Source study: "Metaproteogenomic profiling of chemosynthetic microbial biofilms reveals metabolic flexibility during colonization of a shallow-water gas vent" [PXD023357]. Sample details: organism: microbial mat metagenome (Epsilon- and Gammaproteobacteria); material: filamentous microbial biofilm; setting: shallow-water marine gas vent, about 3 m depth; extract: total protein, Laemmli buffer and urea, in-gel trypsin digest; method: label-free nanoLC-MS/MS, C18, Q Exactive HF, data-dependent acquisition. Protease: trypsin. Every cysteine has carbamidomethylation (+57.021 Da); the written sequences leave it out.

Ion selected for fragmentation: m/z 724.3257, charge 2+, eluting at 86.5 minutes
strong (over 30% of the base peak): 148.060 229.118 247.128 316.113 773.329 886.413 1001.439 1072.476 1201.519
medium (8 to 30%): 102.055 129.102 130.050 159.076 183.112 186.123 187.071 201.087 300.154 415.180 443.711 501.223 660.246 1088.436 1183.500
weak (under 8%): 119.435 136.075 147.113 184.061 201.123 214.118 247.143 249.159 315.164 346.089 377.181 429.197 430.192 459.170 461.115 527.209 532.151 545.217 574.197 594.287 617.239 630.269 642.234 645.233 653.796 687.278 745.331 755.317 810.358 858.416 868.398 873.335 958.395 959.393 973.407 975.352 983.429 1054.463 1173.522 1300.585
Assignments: 148.060 y1 | 247.128 y2 | 315.164 b3 | 430.192 b4 | 545.217 b5 | 660.246 b6 | 773.329 b7 | 886.413 b8 | 443.711 b8 2+ | 1001.439 b9 | 501.223 b9 2+ | 1072.476 b10 | 1201.519 b11 | 1300.585 b12 | 130.050 y1-H2O | 229.118 y2-H2O | 429.197 y4-H2O | 183.112 b2-NH3 | 527.209 b5-H2O | 642.234 b6-H2O | 755.317 b7-H2O | 868.398 b8-H2O | 983.429 b9-H2O | 1054.463 b10-H2O | 1183.500 b11-H2O | 745.331 a7 | 858.416 a8 | 1173.522 a11 | 159.076 int(AD-CO) | 187.071 int(AD) | 201.087 int(AE) | 300.154 int(IDA) | 316.113 int(DAE) | 346.089 int(DDD) | 415.180 int(DAEV) | 459.170 int(DDDI) | 461.115 int(DDDD) | 102.055 Imm-E
Best match: KADDDDIIDAEVE (0.99)
Chemical formula: C59H94N14O28; Monoisotopic mass: 1446.6362 Da; Intensity explained: 88%; Backbone bonds with an ion: 10 of 12; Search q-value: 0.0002; Measured neutral mass: 1446.637 Da; Order not fixed by the main ion series: K1-D3